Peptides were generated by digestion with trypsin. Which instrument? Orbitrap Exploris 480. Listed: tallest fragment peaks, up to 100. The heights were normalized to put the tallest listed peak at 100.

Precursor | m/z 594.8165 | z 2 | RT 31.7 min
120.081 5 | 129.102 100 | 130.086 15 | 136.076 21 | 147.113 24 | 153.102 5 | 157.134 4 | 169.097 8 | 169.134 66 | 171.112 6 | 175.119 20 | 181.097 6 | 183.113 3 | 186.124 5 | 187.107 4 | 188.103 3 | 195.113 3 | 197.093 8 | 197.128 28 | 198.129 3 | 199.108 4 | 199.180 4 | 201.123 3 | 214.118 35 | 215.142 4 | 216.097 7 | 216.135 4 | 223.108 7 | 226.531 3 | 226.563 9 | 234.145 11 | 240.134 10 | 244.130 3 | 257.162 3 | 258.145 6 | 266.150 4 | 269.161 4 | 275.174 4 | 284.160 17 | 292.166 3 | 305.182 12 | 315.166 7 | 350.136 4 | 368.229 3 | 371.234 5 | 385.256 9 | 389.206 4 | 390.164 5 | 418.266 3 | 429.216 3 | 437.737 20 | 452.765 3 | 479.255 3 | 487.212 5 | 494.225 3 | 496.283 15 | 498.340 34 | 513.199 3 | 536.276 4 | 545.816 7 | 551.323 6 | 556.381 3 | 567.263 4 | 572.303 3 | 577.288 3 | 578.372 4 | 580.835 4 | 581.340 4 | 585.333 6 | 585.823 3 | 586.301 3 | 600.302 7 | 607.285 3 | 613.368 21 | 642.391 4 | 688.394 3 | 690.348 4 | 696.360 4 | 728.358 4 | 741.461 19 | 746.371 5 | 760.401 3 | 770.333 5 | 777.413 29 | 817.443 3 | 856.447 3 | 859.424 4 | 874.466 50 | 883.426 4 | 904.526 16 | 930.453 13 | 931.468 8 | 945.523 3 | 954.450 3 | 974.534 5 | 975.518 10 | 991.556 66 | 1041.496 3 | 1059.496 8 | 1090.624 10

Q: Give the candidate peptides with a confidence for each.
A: VNTPPEYIQK
P(correct): 0.99

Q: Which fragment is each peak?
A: 129.102 y1-H2O; 874.466 y7; 214.118 b2; 777.413 y6; 147.113 y1; 136.076 imm Y; 437.737 y7²⁺; 130.086 y1-NH3; 975.518 y8; 197.093 b2-NH3; 600.302 internal-PPEYI; 315.166 b3; 258.145 y2-NH3; 551.323 y4; 186.124 a2; 390.164 internal-PEY; 389.206 y6²⁺; 728.358 internal-PPEYIQ; 275.174 y2; 536.276 y9-H2O²⁺; 586.301 precursor-NH3²⁺; 479.255 y8-H2O²⁺; 257.162 y2-H2O

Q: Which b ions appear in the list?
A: b2 and b3.

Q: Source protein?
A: protein-glutamate O-methyltransferase (Ferpe_1382, H9UD63), residues 178 to 187.

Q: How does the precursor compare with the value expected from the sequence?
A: The calculated m/z is 594.8166, so the error is -0.2 ppm.

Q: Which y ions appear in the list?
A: y1, y2, y4, y6, y7 and y8.